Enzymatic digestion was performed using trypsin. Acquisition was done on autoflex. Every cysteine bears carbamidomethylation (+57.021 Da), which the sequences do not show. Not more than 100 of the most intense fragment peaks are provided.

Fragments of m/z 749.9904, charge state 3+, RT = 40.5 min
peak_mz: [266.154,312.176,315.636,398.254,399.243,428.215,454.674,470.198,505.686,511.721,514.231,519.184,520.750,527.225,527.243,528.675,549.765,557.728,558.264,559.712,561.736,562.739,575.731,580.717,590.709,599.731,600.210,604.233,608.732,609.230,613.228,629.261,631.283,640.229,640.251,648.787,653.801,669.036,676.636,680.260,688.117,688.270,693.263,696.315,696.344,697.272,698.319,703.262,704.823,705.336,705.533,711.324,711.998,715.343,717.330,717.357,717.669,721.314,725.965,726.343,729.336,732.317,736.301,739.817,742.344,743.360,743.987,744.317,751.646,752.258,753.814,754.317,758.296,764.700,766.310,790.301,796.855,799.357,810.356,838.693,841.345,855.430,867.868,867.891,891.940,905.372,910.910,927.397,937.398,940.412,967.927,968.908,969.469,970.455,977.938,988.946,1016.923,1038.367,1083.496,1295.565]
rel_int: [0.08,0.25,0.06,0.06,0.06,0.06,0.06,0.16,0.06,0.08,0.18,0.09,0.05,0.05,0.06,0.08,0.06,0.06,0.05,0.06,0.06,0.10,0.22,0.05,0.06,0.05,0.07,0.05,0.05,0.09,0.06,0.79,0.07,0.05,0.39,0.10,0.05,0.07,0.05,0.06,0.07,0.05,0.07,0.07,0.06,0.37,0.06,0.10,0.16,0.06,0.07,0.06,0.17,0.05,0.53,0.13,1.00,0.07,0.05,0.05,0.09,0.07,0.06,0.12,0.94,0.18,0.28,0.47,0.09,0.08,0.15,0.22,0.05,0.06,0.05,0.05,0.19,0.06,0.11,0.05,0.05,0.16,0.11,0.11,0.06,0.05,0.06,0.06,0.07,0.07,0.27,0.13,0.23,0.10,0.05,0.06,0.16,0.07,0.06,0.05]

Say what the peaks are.
* 312.176 = y2 +HR
* 514.231 = y4 +SD
* 629.261 = y5 +D
* 742.344 = y6 +L
* 855.430 = y7 +L
* 428.215 = y7++
* 969.469 = y8 +N
* 549.765 = y9++ +E
* 1016.923 = y16++
* 519.184 = b8++
* 575.731 = b9++ +I
* 640.251 = b10++ +E
* 697.272 = b11++ +N
* 753.814 = b12++ +L
* 810.356 = b13++ +L
* 867.868 = b14++ +D
* 967.927 = y16-H3PO4++
* 558.264 = b5-H3PO4
* 470.198 = b8-H3PO4++
* 1295.565 = b11-H3PO4
* 688.270 = b11-H2O++
* 704.823 = b12-H3PO4++
* 717.330 = prec-H3PO4+++
* 743.987 = prec-H2O+++
* 744.317 = prec-NH3+++
* 717.669 = prec-H3PO4+++ iso1
* 754.317 = b12++ iso1

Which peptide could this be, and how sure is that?
SKS(+79.97)LCHDEIENLLDSDHR
Conf.: almost certain, 98%
Alternatives: nothing close

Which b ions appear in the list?
b8, b9, b10, b11, b12, b13 and b14.

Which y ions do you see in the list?
y2, y4, y5, y6, y7, y8, y9 and y16.

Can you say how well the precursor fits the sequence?
Error -5.9 ppm vs. calculated m/z 749.9949.